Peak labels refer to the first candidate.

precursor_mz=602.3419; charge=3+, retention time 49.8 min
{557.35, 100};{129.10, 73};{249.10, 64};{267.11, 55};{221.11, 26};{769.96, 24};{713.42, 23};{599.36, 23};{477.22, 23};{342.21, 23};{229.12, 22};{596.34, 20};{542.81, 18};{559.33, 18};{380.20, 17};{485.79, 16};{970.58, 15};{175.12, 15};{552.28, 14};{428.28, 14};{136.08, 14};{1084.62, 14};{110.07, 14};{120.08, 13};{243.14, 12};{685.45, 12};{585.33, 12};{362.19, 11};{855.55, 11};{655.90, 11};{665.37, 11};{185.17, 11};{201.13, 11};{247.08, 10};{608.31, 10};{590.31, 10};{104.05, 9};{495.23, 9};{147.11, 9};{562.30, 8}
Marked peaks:
175.12 y(1)
557.35 y(5)
685.45 y(6)
855.55 y(8)
428.28 y(8)++
970.58 y(9)
485.79 y(9)++
1084.62 y(10)
542.81 y(10)++
599.36 y(11)++
655.90 y(12)++
713.42 y(13)++
769.96 y(14)++
559.33 y(15)+++
267.11 b(2)
380.20 b(3)
495.23 b(4)
608.31 b(5)
249.10 b(2)-H2O
362.19 b(3)-H2O
477.22 b(4)-H2O
552.28 b(10)-NH3++
596.34 p-H2O+++
201.13 internal LD-CO
229.12 internal LD
342.21 internal LDI
110.07 imm(H)
Possible peptides:
1) EHLDILNN[Deamidated]GLKPLATR - confident, 99%
PTMs: deamidation on N8
Formula: C79H133N23O25
Calculated mass: 1803.9843 Da
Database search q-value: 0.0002
Neutral mass: 1804.004 Da

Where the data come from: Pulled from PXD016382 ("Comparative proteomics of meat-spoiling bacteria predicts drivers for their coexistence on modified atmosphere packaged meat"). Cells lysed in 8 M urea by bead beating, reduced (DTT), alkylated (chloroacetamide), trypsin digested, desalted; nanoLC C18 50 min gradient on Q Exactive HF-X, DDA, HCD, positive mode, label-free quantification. Conditions of this sample: material: bacterial cells; medium: meat simulation medium; time: exponential growth phase. Digestion: trypsin. Fragment spectra were generated by HCD and measured on Q Exactive HF-X.